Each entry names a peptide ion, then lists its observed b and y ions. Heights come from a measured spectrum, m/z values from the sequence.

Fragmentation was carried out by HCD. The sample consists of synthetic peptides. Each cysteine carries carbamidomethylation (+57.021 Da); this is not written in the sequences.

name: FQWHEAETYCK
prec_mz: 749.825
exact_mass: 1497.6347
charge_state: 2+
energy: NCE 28
mz: [612.2611, 276.1343, 1037.4357, 1223.5150, 900.3768, 307.1435, 771.3342, 571.2545, 519.2215, 728.3151, 928.3948, 147.1128, 470.2068, 1029.4425, 599.2725, 462.2136, 700.2971, 676.2904, 1192.5059, 799.3522, 1352.5365, 515.2249, 386.1707]
y: [999, 969, 809, 719, 599, 539, 460, 340, 280, 210, 200, 190, 190, 180, 170, 160, 150, 140, 140, 120, 120, 30, 20]
ion: ["y(9)^2", "b(2)", "y(8)", "y(9)", "y(7)", "y(2)", "y(6)", "y(4)", "y(8)^2", "b(5)", "b(7)", "y(1)", "y(3)", "b(8)", "b(4)", "b(3)", "y(5)", "y(10)^2", "b(9)", "b(6)", "b(10)", "b(8)^2", "y(6)^2"]

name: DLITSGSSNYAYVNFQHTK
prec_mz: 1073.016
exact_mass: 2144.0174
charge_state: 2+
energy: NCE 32
mz: [229.1183, 774.3893, 1036.5210, 1107.5582, 873.4577, 342.2024, 385.2194, 1702.7820, 443.2500, 1270.6215, 660.3464, 1615.7500, 1803.8297, 1384.6644, 1471.6964, 513.2780, 1558.7285, 248.1605, 902.4185, 1038.4739, 808.3786, 851.8947, 1109.5110, 958.9605, 674.3356]
y: [999, 619, 519, 490, 400, 360, 330, 260, 250, 250, 220, 210, 210, 200, 190, 160, 130, 120, 70, 70, 50, 50, 50, 40, 30]
ion: ["b(2)", "y(6)", "y(8)", "y(9)", "y(7)", "b(3)", "y(3)", "y(15)", "b(4)", "y(10)", "y(5)", "y(14)", "y(16)", "y(11)", "y(12)", "y(4)", "y(13)", "y(2)", "y(16)^2", "b(10)", "y(14)^2", "y(15)^2", "b(11)", "y(17)^2", "b(7)"]

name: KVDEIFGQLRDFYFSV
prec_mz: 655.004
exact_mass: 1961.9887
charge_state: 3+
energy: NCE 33
mz: [205.1183, 806.4119, 118.0863, 724.8802, 879.9461, 651.3461, 585.3243, 923.4622, 343.1976, 352.1867, 472.2402, 732.3926, 228.1707, 1174.5891, 593.8326, 616.3090, 789.4141, 917.4727, 587.7982]
y: [999, 529, 490, 410, 230, 190, 120, 100, 80, 50, 50, 50, 40, 40, 30, 20, 20, 20, 10]
ion: ["y(2)", "b(13)^2", "y(1)", "b(12)^2", "b(14)^2", "b(11)^2", "b(5)", "b(15)^2", "b(3)", "y(3)", "b(4)", "b(6)", "b(2)", "y(9)", "b(10)^2", "y(10)^2", "b(7)", "b(8)", "y(9)^2"]

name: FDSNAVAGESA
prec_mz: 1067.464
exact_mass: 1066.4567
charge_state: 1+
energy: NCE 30
mz: [535.2147, 634.2831, 263.1026, 464.1776, 350.1347, 533.2566, 705.3203, 434.1881, 177.0870, 891.3843, 762.3417, 306.1296, 363.1510, 978.4163]
y: [999, 320, 160, 160, 150, 140, 130, 110, 80, 80, 70, 40, 40, 30]
ion: ["b(5)", "b(6)", "b(2)", "b(4)", "b(3)", "y(6)", "b(7)", "y(5)", "y(2)", "b(9)", "b(8)", "y(3)", "y(4)", "b(10)"]

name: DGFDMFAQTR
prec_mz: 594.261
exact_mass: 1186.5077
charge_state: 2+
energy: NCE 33
mz: [622.3307, 868.3982, 475.2623, 753.3712, 435.1510, 320.1241, 404.2252, 276.1666, 175.1190, 173.0557, 1015.4666, 566.1915]
y: [999, 969, 669, 649, 250, 190, 190, 130, 110, 100, 40, 30]
ion: ["y(5)", "y(7)", "y(4)", "y(6)", "b(4)", "b(3)", "y(3)", "y(2)", "y(1)", "b(2)", "y(8)", "b(5)"]

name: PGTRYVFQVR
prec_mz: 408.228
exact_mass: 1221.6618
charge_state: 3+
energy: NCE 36
mz: [563.3118, 549.3143, 175.1190, 811.4461, 648.3828, 402.2459, 274.1874, 534.8011, 206.6188, 412.2303, 575.2936, 275.1608, 674.3621, 155.0815, 288.1505, 484.2773, 821.4304]
y: [999, 559, 420, 340, 250, 170, 100, 90, 70, 70, 60, 50, 50, 40, 40, 40, 40]
ion: ["y(9)^2", "y(4)", "y(1)", "y(6)", "y(5)", "y(3)", "y(2)", "y(8)^2", "b(4)^2", "b(4)", "b(5)", "y(4)^2", "b(6)", "b(2)", "b(5)^2", "y(7)^2", "b(7)"]

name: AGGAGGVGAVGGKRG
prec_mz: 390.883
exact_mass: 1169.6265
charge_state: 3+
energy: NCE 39
mz: [701.4053, 474.2783, 129.0659, 573.3467, 186.0873, 644.3839, 351.2063, 417.2568, 287.1770, 914.5167, 800.4737, 232.1404, 237.6428, 857.4952, 322.6956, 457.7620, 360.2354, 400.7405, 429.2512, 209.1321, 314.1459, 257.1244]
y: [999, 899, 509, 430, 420, 240, 140, 130, 100, 90, 80, 60, 60, 60, 50, 50, 40, 30, 30, 20, 20, 10]
ion: ["y(8)", "y(5)", "b(2)", "y(6)", "b(3)", "y(7)", "y(8)^2", "y(4)", "y(6)^2", "y(11)", "y(9)", "y(2)", "y(5)^2", "y(10)", "y(7)^2", "y(11)^2", "y(3)", "y(9)^2", "y(10)^2", "y(4)^2", "b(5)", "b(4)"]

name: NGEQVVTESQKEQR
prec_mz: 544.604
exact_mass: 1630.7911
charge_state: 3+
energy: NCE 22
mz: [666.3493, 552.7858, 602.3200, 759.3813, 503.2516, 730.8706, 301.1143, 172.0717, 429.1729, 388.2065, 528.2413, 452.7278, 303.1775]
y: [999, 790, 674, 383, 337, 314, 221, 197, 93, 58, 58, 35, 23]
ion: ["y(11)^2", "y(9)^2", "y(10)^2", "y(13)^2", "y(8)^2", "y(12)^2", "b(3)", "b(2)", "b(4)", "y(6)^2", "b(5)", "y(7)^2", "y(2)"]

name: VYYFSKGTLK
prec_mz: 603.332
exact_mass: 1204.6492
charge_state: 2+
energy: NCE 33
mz: [943.5247, 780.4614, 263.1390, 633.3930, 418.2660, 472.2660, 553.7977, 147.1128, 1106.5880, 546.3610, 260.1969, 390.7343, 426.2024, 361.2445, 946.4669]
y: [999, 839, 546, 533, 266, 266, 240, 213, 200, 173, 67, 67, 67, 53, 13]
ion: ["y(8)", "y(7)", "b(2)", "y(6)", "y(4)", "y(8)^2", "y(9)^2", "y(1)", "y(9)", "y(5)", "y(2)", "y(7)^2", "b(3)", "y(3)", "b(8)"]

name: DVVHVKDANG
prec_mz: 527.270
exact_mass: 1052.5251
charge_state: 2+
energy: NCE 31
mz: [215.1026, 370.6879, 740.3686, 420.2221, 603.3097, 451.2299, 864.4574, 504.2412, 550.2984, 839.4370, 190.0822, 432.7323, 489.7538, 793.4203, 469.7563, 314.1711, 397.2138, 678.3933, 261.1194]
y: [999, 925, 904, 894, 599, 463, 452, 442, 326, 294, 231, 231, 168, 137, 126, 116, 53, 53, 32]
ion: ["b(2)", "y(7)^2", "y(7)", "y(8)^2", "y(6)", "b(4)", "b(8)", "y(5)", "b(5)", "y(8)", "y(2)", "b(8)^2", "b(9)^2", "b(7)", "y(9)^2", "b(3)", "b(7)^2", "b(6)", "y(3)"]